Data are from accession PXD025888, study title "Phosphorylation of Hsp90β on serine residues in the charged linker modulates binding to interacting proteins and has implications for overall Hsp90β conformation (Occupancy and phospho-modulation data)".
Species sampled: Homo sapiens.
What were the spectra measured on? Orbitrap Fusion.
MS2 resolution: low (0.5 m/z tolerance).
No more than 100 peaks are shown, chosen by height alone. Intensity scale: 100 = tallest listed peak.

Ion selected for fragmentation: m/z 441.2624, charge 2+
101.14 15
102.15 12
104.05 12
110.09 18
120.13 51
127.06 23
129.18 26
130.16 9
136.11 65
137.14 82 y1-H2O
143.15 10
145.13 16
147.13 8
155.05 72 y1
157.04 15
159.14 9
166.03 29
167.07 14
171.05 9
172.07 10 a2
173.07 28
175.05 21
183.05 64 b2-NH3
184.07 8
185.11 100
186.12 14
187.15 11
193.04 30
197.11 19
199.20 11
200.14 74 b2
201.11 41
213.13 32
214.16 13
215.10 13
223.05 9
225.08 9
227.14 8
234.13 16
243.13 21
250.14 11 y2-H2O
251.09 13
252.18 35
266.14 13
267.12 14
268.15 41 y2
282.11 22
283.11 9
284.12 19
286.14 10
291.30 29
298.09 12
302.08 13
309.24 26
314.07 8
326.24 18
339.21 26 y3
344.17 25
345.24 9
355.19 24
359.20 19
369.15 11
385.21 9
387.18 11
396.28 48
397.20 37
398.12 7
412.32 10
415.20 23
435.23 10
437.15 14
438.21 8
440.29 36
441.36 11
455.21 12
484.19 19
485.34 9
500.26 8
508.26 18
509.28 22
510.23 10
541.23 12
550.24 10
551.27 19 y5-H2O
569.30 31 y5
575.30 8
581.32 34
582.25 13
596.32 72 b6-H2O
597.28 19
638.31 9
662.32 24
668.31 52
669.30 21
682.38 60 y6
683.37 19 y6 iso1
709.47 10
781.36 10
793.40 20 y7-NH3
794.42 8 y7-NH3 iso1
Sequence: AQLETALK[Label:13C(6)15N(2)]
Assignment confidence: 99%
Next best: none in contention
Calculated mass: 880.5109 Da
Share of listed intensity explained: 27%
Cleavages seen: 5 of 7
Neutral mass: 880.510 Da
Order not fixed by the main ion series: A1-Q2, E4-T5